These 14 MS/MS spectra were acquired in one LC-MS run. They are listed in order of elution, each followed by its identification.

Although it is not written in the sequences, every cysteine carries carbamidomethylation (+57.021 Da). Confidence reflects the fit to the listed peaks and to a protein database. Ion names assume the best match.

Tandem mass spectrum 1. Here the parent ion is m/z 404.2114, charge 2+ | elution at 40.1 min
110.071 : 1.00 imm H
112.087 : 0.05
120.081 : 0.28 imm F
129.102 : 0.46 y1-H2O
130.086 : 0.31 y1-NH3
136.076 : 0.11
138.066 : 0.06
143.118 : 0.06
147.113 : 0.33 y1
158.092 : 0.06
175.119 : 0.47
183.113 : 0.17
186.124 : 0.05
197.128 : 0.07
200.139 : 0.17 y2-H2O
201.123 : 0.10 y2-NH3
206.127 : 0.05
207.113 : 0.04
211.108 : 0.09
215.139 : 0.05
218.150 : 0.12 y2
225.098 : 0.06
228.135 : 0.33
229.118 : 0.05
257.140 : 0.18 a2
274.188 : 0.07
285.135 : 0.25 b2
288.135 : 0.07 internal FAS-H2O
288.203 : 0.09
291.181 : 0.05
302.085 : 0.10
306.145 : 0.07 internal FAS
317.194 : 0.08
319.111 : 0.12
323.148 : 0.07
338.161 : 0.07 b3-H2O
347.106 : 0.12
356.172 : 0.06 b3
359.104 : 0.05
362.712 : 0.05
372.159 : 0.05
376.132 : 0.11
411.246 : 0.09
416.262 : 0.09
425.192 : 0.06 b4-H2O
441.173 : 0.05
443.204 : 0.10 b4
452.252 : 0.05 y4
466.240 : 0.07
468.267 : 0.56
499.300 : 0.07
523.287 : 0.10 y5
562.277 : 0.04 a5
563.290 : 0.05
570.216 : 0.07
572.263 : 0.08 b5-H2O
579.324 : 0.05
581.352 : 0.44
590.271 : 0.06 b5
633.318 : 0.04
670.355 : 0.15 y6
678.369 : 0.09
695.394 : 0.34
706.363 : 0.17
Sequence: HFASFAK (prob. 99%)

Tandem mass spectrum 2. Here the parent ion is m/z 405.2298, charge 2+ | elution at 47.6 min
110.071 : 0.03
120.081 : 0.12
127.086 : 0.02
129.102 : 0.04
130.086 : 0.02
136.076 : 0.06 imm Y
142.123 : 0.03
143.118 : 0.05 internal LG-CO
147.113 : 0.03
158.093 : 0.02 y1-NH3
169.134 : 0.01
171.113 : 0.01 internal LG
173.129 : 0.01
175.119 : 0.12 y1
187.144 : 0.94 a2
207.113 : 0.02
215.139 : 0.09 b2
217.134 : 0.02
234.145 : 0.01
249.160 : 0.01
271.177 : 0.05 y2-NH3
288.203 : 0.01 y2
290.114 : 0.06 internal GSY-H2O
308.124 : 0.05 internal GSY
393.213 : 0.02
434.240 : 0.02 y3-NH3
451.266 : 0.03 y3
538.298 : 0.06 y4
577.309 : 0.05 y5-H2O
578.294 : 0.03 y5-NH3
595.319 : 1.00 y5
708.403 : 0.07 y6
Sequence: TLGSYIR (prob. 99%)

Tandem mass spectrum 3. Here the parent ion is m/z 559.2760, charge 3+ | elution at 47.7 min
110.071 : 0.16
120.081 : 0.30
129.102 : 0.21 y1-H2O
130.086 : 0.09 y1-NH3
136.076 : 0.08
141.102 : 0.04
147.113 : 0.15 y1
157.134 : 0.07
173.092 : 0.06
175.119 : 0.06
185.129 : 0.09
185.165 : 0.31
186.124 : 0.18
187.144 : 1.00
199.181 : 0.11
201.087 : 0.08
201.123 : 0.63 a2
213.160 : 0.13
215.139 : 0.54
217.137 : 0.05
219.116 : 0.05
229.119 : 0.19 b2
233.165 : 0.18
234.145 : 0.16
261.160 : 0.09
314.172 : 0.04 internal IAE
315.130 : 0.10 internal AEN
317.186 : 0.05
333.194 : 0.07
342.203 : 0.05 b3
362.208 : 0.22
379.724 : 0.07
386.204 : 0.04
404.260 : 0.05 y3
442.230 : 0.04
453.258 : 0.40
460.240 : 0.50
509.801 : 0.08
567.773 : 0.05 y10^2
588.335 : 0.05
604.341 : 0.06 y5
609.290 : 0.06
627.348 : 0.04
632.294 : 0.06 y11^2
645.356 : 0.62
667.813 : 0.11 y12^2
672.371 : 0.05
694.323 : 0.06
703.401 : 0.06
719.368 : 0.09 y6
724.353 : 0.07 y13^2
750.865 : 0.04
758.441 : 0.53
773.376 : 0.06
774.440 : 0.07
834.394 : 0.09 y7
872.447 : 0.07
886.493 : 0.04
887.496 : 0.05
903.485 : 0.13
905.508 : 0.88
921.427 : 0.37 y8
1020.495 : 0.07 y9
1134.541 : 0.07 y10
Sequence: DIIAENVSDDAETRK (prob. 99%)

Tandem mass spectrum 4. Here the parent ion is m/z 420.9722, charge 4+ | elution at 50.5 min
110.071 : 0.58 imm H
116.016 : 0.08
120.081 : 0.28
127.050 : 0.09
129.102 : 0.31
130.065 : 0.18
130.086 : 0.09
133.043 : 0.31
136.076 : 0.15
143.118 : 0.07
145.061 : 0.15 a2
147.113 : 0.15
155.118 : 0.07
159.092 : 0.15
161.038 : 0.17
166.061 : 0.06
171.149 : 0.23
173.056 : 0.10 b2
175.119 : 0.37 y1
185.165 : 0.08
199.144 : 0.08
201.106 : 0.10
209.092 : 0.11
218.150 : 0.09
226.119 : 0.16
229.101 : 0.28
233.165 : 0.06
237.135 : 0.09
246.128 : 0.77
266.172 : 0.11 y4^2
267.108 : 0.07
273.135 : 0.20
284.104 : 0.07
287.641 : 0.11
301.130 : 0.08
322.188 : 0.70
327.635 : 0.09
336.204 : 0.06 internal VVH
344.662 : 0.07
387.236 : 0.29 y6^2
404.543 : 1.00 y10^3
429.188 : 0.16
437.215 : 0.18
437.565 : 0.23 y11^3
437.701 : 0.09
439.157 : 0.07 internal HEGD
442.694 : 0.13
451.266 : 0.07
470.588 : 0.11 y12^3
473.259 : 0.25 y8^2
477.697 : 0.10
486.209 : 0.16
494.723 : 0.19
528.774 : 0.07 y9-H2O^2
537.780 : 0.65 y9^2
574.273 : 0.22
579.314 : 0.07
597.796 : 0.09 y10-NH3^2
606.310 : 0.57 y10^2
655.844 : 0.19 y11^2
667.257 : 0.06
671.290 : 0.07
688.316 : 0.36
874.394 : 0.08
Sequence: DGVVVHEGDLESLRR (prob. 99%)
Another precursor seems to contribute: CINWNHDFR (3+, m/z 421.19): y2 322.188, y3 437.215, y4 574.273, y5 688.316, y6 874.394

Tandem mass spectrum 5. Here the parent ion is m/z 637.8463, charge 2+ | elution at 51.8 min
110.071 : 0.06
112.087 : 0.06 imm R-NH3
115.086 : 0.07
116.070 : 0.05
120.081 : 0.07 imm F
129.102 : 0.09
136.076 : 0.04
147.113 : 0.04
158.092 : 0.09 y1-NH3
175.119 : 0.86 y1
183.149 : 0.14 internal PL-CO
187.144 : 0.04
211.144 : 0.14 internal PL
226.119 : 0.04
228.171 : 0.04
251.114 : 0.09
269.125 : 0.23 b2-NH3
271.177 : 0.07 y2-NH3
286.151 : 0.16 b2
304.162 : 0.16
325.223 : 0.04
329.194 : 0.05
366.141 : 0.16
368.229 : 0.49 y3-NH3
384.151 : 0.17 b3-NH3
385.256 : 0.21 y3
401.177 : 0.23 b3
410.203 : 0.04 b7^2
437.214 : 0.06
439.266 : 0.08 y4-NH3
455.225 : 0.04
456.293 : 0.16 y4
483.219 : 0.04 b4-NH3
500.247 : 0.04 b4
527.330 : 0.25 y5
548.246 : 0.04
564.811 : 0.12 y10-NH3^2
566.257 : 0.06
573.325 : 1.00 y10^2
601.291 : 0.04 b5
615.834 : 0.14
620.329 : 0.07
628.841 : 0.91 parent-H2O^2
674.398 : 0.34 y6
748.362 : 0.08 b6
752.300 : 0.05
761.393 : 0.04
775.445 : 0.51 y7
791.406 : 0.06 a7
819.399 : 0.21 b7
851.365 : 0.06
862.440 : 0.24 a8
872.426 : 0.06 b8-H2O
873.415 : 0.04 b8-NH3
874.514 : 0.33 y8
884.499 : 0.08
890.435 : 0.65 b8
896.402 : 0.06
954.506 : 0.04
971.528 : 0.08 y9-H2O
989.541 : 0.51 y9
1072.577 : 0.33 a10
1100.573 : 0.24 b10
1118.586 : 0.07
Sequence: ERDVTFAAPLR (prob. 99%)

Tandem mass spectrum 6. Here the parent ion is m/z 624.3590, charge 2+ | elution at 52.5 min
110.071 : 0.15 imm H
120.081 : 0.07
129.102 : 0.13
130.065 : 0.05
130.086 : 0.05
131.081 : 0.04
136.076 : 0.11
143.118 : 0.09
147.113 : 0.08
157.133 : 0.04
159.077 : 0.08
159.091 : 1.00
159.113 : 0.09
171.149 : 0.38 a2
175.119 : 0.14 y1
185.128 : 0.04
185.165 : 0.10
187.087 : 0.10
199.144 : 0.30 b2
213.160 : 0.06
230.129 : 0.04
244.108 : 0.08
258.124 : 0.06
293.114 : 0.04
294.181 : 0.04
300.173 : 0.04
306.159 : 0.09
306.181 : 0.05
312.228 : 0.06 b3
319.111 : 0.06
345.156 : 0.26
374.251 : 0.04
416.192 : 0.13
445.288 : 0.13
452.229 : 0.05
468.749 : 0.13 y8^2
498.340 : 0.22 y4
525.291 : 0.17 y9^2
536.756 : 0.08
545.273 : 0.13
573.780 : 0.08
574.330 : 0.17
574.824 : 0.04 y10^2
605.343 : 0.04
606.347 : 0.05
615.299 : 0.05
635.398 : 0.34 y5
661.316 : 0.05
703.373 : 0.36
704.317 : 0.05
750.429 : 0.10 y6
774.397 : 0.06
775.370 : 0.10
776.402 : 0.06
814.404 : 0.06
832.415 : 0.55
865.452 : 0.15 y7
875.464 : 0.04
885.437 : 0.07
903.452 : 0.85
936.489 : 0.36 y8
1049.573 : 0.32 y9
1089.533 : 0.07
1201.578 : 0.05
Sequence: VVIADDHPLLR (prob. 99%)

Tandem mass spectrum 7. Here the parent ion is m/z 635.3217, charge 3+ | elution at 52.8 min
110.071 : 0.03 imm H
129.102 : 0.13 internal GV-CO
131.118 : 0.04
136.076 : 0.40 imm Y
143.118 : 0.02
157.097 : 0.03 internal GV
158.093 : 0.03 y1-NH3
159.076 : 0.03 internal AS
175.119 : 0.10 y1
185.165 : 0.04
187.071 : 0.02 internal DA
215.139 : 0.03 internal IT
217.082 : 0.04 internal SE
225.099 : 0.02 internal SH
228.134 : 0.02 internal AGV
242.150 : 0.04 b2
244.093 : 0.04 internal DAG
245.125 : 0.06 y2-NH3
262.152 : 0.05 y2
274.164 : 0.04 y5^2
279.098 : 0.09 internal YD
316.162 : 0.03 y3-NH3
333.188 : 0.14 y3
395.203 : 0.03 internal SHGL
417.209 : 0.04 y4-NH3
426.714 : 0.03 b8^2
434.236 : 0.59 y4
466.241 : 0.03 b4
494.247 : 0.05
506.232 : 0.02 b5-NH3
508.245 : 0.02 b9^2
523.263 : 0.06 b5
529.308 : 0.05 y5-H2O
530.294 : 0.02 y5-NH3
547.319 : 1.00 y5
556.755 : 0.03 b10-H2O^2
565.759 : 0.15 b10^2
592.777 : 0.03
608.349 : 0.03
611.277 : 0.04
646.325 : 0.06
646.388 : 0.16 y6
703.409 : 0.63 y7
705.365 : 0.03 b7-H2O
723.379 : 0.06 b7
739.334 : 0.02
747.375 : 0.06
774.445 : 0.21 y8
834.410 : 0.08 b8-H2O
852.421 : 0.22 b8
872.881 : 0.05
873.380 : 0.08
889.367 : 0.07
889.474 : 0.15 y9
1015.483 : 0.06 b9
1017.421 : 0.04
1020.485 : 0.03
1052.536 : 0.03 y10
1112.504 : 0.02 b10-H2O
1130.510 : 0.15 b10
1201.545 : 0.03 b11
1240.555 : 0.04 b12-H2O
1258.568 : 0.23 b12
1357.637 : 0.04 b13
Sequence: LQSHGLSEYDAGVITASR (prob. 99%)

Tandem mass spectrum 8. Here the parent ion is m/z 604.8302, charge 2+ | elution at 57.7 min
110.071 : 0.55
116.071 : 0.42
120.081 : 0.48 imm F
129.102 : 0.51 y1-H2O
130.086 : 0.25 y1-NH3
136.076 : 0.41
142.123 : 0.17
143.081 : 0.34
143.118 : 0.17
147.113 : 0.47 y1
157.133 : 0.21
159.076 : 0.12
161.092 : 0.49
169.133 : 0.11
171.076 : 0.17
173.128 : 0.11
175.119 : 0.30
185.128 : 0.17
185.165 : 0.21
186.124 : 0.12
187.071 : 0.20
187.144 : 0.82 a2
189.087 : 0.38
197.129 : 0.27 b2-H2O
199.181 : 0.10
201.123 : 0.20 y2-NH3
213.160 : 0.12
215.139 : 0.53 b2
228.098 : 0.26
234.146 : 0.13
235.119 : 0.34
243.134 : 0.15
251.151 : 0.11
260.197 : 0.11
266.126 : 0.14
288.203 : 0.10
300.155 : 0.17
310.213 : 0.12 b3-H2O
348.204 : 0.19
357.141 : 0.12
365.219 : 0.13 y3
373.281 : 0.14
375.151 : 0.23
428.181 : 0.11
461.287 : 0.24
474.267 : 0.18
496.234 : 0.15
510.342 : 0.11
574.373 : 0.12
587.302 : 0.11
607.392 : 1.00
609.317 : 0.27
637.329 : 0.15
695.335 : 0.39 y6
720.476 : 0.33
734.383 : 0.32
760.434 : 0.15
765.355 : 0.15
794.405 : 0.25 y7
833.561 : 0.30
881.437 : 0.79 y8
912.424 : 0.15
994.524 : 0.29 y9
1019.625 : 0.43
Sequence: LTISVSNEFAK (prob. 99%)
Another precursor seems to contribute: HQVMIIEDNPYGELR (3+, m/z 605.30): y1 175.119, b2 266.126, y2 288.203, y4 474.267, b4 496.234, b5 609.317, y5 637.329, y6 734.383

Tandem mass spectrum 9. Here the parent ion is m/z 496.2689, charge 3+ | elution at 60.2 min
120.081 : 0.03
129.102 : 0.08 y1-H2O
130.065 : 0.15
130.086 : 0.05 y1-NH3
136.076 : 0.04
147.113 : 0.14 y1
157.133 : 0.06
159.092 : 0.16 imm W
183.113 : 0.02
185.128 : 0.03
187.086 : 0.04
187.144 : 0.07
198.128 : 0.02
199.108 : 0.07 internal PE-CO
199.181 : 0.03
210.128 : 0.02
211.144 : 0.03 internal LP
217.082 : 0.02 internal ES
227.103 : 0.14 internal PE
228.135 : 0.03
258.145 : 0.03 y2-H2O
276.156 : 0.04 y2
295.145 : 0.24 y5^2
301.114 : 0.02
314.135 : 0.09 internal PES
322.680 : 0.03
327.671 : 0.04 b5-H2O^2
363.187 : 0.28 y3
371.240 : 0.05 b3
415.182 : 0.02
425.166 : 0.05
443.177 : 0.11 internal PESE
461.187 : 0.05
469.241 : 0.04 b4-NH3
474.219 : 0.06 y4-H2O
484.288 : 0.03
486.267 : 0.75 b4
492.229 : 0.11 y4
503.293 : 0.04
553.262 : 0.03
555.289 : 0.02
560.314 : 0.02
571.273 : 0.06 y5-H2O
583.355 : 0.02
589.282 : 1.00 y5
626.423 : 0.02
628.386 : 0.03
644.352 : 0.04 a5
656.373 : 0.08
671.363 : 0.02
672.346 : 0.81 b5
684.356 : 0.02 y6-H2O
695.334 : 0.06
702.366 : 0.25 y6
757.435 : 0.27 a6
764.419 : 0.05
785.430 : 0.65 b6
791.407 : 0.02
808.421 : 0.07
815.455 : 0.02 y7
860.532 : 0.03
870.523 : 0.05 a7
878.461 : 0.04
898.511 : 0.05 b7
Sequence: RTIDWLLPESEK (prob. 99%)

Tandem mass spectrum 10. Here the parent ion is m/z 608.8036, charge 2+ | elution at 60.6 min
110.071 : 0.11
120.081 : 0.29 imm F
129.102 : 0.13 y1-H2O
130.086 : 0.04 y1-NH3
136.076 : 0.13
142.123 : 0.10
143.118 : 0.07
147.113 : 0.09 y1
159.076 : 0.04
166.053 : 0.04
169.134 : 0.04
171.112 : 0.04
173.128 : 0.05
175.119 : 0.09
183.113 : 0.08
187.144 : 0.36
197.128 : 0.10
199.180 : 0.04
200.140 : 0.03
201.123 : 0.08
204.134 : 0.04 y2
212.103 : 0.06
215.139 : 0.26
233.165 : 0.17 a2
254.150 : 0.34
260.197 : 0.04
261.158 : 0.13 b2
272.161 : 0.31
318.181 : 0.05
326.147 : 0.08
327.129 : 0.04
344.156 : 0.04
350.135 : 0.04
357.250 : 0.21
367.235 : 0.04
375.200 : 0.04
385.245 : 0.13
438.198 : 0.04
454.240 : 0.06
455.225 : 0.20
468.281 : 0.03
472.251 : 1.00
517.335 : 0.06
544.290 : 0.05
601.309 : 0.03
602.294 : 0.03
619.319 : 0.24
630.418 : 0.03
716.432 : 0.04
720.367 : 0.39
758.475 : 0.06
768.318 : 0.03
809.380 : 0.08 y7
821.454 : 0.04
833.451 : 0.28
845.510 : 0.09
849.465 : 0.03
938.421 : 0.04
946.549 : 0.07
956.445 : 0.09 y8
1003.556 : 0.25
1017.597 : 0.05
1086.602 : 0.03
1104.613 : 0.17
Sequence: LFFSQQFDGK (prob. 90%)
Another precursor seems to contribute: ITGLITFPNNK (2+, m/z 609.35): b2 215.139, b3 272.161, y3 375.200, b4 385.245, y4 472.251, y5 619.319, y6 720.367, y7 833.451, y9 1003.556

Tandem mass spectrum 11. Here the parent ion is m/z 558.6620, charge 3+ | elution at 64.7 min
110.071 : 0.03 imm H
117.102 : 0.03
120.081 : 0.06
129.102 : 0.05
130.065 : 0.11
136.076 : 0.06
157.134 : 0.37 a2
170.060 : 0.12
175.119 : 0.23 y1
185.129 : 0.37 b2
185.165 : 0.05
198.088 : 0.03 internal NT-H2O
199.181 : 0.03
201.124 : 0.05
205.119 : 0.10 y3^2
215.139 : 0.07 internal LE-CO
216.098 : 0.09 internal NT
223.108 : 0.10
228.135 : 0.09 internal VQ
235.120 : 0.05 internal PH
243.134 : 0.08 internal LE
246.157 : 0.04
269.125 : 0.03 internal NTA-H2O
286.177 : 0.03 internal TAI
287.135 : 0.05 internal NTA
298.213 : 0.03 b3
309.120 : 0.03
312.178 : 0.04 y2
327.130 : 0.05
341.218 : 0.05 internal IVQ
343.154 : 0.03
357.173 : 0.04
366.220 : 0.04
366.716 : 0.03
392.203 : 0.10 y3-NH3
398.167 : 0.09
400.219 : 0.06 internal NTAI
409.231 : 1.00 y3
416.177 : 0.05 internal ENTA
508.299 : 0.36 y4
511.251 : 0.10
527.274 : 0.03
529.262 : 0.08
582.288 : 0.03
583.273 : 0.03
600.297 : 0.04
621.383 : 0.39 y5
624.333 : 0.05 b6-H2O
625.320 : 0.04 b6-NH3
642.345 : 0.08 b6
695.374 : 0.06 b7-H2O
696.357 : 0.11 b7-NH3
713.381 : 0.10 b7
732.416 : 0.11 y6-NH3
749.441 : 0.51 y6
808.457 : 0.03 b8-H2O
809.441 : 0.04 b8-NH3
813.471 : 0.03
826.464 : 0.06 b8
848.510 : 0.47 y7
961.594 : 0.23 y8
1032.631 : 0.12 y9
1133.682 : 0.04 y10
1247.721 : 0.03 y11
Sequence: LALENTAIVQLVPHR (prob. 99%)

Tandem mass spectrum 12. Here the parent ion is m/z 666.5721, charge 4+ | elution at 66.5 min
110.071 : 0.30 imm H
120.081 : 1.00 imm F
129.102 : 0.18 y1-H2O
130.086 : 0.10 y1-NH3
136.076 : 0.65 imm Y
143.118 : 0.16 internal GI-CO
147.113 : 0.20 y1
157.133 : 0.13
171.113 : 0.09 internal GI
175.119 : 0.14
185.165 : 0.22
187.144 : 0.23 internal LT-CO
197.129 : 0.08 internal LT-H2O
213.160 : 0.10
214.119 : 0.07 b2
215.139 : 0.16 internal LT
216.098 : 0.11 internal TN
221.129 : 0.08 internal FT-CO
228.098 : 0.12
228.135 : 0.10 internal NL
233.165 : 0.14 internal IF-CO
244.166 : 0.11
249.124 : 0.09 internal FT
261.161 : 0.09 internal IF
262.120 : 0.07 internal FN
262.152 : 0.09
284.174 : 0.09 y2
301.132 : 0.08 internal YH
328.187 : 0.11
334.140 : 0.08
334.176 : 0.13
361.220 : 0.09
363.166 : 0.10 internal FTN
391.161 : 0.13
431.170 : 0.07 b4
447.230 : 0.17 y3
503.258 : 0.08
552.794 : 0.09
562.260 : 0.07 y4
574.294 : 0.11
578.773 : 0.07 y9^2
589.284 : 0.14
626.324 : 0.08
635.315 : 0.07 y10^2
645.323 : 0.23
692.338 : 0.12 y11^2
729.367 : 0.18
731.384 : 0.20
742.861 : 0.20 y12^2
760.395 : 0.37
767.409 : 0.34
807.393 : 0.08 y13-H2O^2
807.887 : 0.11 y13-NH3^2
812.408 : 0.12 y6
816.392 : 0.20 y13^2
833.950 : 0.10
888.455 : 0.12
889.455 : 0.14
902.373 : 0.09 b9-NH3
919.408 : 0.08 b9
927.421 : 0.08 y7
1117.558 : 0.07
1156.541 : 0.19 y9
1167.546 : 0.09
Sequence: VNGCVFNAGIFTNLTQDHLDYHK (prob. 99%)

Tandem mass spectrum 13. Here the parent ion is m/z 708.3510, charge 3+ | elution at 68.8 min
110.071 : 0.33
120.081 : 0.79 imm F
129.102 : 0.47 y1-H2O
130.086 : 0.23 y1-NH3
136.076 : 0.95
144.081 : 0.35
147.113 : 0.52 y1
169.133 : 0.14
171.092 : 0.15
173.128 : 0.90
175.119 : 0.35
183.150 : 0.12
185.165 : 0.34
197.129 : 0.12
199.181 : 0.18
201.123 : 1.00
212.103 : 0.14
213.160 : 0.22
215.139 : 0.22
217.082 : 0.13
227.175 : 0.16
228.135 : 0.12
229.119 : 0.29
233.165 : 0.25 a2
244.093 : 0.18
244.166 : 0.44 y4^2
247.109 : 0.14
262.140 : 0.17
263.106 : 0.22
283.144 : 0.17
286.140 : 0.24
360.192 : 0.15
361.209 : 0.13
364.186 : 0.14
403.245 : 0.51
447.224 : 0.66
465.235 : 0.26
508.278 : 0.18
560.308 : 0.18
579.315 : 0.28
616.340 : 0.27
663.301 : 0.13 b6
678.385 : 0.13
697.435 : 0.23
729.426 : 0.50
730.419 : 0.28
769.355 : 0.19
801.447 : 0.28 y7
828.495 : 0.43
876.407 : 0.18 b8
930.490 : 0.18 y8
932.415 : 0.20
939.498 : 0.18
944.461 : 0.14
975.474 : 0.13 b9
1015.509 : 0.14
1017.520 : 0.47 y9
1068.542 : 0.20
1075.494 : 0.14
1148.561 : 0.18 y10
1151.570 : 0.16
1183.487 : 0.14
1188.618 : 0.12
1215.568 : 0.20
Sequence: IFDESAVNVMSEADQNLIK (prob. 98%)

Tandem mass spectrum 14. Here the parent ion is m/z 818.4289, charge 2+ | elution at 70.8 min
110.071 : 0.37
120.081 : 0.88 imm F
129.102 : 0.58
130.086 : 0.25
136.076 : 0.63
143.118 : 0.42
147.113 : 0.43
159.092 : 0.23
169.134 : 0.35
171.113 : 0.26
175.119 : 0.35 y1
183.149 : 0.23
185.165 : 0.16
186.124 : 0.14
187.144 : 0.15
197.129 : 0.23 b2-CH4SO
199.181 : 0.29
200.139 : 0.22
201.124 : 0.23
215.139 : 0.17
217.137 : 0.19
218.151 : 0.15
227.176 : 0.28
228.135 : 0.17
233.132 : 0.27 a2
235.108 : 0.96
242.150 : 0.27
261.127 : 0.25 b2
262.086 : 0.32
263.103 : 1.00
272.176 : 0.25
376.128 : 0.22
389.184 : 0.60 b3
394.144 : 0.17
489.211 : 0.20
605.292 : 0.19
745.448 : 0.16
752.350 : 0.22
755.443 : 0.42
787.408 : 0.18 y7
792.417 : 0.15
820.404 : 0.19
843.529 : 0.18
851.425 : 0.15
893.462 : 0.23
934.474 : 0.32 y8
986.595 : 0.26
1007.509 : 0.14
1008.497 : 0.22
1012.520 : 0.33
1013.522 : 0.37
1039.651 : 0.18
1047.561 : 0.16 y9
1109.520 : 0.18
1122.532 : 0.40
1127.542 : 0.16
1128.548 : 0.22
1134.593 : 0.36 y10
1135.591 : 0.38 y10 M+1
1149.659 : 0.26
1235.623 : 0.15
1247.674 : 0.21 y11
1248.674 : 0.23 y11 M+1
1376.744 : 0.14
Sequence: M(+15.99)LQLSIFLENAQGR (prob. 99%)
Another precursor seems to contribute: GIMTLNDTGNFIWR (2+, m/z 819.41): b2 171.113, y6 792.417, y7 893.462, y8 1008.497, y9 1122.532, y10 1235.623

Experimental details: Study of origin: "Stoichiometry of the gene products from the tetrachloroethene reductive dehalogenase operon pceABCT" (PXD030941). The biological material was derived from Dehalobacter restrictus. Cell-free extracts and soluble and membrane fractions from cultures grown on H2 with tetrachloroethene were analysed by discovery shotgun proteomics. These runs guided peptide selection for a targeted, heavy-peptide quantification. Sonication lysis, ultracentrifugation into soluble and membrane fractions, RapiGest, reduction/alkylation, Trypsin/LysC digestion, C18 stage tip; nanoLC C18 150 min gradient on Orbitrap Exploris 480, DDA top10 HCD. The enzyme used for digestion was trypsin. Data were collected with HCD fragmentation on Orbitrap Exploris 480.